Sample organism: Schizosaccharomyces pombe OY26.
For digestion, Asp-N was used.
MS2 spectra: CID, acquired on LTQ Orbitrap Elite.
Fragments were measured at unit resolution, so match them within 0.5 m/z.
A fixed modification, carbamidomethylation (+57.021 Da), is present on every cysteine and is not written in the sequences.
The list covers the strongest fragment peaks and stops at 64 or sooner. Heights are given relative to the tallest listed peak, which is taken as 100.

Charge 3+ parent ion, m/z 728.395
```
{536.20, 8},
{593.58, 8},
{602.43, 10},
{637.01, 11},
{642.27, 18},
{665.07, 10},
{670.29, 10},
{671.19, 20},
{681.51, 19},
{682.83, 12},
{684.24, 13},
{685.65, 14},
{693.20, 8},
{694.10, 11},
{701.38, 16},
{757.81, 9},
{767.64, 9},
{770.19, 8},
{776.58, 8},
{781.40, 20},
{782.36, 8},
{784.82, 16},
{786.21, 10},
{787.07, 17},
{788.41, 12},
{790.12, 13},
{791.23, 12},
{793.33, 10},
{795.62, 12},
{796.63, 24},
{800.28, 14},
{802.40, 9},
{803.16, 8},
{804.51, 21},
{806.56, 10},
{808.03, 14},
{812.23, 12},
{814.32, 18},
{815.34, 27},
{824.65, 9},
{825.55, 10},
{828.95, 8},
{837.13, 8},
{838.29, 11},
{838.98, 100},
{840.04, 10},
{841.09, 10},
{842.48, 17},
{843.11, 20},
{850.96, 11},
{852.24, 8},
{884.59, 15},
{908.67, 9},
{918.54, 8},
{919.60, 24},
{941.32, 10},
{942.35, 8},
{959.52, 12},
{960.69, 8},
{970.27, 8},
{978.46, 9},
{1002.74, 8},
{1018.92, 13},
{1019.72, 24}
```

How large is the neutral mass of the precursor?
Result 2182.163 Da; calc: (m/z − 1.00728) × 3.

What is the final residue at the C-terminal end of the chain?
Glutamine (Q)

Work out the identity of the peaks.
{"y7": 884.59, "y11^2": 685.65, "b6": 602.43, "b7 +V": 701.38, "b8 +L": 814.32}

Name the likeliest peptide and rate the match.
{"DRGTTAVLKEDIYKFVTVQ": 0.99}

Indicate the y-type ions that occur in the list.
y7 and y11.